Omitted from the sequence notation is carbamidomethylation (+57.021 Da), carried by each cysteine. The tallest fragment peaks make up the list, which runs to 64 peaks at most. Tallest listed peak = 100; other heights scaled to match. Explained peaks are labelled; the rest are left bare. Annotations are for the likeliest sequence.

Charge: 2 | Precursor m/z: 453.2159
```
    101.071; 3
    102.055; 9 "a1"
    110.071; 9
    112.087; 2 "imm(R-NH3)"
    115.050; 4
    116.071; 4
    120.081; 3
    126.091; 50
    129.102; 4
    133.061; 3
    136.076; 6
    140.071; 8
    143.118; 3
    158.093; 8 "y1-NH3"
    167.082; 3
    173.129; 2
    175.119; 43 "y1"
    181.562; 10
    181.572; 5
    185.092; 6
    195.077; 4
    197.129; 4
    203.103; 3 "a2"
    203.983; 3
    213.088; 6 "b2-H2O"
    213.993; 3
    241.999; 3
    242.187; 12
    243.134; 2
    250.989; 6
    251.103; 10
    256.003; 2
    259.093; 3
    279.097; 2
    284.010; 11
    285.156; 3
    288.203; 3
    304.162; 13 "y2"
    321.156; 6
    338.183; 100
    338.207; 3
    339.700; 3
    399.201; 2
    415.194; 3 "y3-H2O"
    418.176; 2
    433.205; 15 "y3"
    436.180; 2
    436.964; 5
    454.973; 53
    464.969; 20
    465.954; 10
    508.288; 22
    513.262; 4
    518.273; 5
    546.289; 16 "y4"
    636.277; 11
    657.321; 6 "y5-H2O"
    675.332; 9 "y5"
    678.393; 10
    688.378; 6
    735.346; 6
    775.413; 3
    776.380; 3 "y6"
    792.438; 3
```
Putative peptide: ETELEER, 0.99
PTMs: none | Monoisotopic mass: 904.4138 Da | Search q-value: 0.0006 | Source protein: Uncharacterized protein YMR124W (YMR124W, P39523) | Residues: 841-847 | Organism: Saccharomyces cerevisiae | Precursor neutral mass: 904.417 Da

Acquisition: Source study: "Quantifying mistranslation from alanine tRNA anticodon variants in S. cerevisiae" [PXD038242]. The sample derives from Saccharomyces cerevisiae. Protein digestion was performed with trypsin. The measurements used Orbitrap Eclipse as the mass spectrometer and HCD for fragmentation.